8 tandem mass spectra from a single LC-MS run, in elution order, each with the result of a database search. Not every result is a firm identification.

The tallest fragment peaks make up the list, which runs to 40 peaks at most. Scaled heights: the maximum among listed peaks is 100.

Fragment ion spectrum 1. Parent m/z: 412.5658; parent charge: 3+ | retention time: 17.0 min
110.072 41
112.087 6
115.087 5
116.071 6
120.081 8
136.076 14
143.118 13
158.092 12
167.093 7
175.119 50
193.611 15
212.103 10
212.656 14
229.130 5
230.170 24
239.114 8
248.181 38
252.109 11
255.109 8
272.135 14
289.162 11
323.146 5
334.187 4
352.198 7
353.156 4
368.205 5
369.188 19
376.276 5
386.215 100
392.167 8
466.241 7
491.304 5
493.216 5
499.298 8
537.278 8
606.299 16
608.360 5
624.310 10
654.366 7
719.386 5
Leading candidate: [+229.1629]-LAMRNM[+15.9949]VR (0.30); alternatively [+229.1629]-LAM[+15.9949]RNMVR (0.25)
Fragment annotation for the leading candidate:
112.087,Imm-R-NH3
158.092,y1-NH3
175.119,y1
230.170,whole tag

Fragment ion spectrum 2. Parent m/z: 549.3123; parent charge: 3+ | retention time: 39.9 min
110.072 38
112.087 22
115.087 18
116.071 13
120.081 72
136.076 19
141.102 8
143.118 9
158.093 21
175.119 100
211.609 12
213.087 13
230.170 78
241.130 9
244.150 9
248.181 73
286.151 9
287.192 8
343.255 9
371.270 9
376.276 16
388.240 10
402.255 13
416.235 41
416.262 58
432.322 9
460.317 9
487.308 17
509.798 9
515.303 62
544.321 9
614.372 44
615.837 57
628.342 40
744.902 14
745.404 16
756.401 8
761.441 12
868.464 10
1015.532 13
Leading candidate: [+229.1629]-GEVVFTRPDLQR (0.99)
PTMs: a TMT 6/10/11-plex tag on the N-terminus
Fragment annotation:
112.087,Imm-R-NH3
120.081,Imm-F
158.093,y1-NH3
175.119,y1
213.087,internal PD
230.170,whole tag
286.151,y2-NH3
287.192,b1
388.240,a2
416.235,b2
416.262,y3
487.308,a3
509.798,b7++
515.303,b3
614.372,b4
615.837,b9++
628.342,y5
761.441,b5
868.464,y7-NH3
1015.532,y8-NH3

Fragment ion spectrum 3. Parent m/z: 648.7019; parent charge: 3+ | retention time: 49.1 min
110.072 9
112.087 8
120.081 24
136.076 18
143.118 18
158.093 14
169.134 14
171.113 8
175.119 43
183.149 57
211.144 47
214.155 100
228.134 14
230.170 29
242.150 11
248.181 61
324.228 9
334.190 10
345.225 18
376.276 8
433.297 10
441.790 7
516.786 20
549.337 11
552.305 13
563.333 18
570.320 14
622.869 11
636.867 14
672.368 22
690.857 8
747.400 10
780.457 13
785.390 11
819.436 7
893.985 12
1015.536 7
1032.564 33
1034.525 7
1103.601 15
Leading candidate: [+229.1629]-NSRPLLSQFPTEGLR (0.90)
PTMs: a TMT 6/10/11-plex tag on the N-terminus
Fragment annotation:
112.087,Imm-R-NH3
120.081,Imm-F
158.093,y1-NH3
175.119,y1
230.170,whole tag
324.228,internal PLL
334.190,b4-NH3++
345.225,y3
563.333,b8++
570.320,b3-NH3
636.867,b9++
672.368,y6
780.457,b5-NH3
819.436,y7
1034.525,y9

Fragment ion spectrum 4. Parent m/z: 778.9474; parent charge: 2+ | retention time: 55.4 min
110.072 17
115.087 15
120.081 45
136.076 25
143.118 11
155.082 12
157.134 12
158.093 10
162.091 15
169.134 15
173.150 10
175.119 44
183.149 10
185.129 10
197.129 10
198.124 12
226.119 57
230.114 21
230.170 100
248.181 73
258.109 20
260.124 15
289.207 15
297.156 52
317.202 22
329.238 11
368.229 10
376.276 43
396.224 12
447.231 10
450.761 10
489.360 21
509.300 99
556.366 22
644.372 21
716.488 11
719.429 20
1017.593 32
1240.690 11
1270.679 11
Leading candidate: [+229.1629]-SPITAVDAAVVER (0.90)
PTMs: a TMT 6/10/11-plex tag on the N-terminus
Fragment annotation:
158.093,y1-NH3
175.119,y1
230.170,whole tag
289.207,a1
317.202,b1
644.372,y6
1240.690,y12

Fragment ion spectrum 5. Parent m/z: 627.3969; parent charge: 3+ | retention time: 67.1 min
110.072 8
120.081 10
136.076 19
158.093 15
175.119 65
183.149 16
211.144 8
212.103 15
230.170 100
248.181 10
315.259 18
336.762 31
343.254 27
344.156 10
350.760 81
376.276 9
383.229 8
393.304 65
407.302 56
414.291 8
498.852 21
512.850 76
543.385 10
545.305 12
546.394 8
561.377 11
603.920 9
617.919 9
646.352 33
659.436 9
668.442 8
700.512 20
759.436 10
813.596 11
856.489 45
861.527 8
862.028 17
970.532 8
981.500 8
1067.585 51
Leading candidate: [+229.1629]-LK[+229.1629]IPNPLTAIGER (0.99)
PTMs: a TMT 6/10/11-plex tag on the N-terminus and a TMT 6/10/11-plex tag on K2
Fragment annotation:
158.093,y1-NH3
175.119,y1
183.149,internal IP-CO
211.144,internal IP
212.103,internal PN
230.170,whole tag
315.259,a1
343.254,b1
344.156,y3-NH3
350.760,b2++
383.229,internal PLTA
407.302,b3++
512.850,b5++
545.305,y5
561.377,b6++
617.919,b7++
646.352,y6
659.436,b8-H2O++
668.442,b8++
700.512,b2
759.436,y7
813.596,b3
856.489,y8
970.532,y9
1067.585,y10

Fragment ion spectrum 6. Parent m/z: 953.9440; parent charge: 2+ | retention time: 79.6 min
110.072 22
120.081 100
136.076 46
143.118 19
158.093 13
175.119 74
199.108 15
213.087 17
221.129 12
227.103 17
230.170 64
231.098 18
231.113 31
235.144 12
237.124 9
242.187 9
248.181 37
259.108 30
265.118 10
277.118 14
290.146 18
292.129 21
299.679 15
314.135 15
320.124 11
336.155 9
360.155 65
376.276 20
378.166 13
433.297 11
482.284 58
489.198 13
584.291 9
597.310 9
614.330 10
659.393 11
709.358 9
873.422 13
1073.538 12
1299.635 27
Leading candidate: [+42.0106]-SFTETPESLFEDGIHR (0.99)
PTMs: acetylation on the N-terminus
Fragment annotation:
110.072,Imm-H
120.081,Imm-F
158.093,y1-NH3
175.119,y1
199.108,internal TP
213.087,internal TE-H2O
227.103,internal PE
231.098,internal TE
259.108,b2-H2O
277.118,b2
314.135,internal PES
360.155,b3-H2O
378.166,b3
482.284,y4
489.198,b4-H2O
597.310,y5
873.422,y7
1073.538,y9
1299.635,y11

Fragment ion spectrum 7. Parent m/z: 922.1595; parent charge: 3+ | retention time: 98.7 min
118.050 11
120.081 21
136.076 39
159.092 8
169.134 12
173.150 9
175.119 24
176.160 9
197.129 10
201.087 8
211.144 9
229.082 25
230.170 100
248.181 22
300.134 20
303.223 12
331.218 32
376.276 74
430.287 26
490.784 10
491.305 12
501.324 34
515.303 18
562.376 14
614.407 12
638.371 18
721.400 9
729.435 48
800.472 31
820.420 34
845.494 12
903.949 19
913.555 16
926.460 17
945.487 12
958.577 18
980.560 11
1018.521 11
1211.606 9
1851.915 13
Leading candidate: [+229.1629]-YSSQLAQMQGLIGNVESQLAEIR (0.60); alternatively [+229.1629]-IATIESDRSC[+57.0215]LIAAM[+15.9949]TAAAPTLSR (0.10)
Fragment annotation for the leading candidate:
136.076,Imm-Y
175.119,y1
230.170,whole tag
721.400,y13++
729.435,y6
945.487,y8

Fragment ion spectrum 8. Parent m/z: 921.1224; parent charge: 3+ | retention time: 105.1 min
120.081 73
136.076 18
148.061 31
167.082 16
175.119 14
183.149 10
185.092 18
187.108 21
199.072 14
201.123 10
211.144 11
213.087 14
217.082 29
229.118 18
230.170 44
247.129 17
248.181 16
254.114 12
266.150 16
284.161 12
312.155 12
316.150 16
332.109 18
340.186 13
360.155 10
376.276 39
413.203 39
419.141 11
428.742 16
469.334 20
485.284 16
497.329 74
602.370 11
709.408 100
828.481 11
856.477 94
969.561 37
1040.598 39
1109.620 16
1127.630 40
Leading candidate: [+229.1629]-GPIPDFIASPSVEISEVESSEDVE (0.90)
PTMs: a TMT 6/10/11-plex tag on the N-terminus
Fragment annotation:
120.081,Imm-F
148.061,y1
167.082,internal SP-H2O
183.149,internal PI-CO
185.092,internal SP
187.108,internal SV
199.072,internal SE-H2O
201.123,internal IS
211.144,internal PI
213.087,internal PD
217.082,internal SE
229.118,y2-H2O
230.170,whole tag
247.129,y2
266.150,internal PSV-H2O
284.161,internal PSV
316.150,internal SVE
332.109,internal SED
360.155,internal PDF
413.203,internal PSVE
419.141,internal SSED
469.334,a3
497.329,b3
709.408,b5
828.481,a6
856.477,b6
969.561,b7
1040.598,b8
1109.620,b9-H2O
1127.630,b9

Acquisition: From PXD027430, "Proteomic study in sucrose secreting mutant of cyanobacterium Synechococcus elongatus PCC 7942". This one is from Synechococcus elongatus PCC 7942 = FACHB-805. The sample: strain: PCC 7942. Peptides were generated by digestion with trypsin. What were the spectra measured on? Q Exactive HF.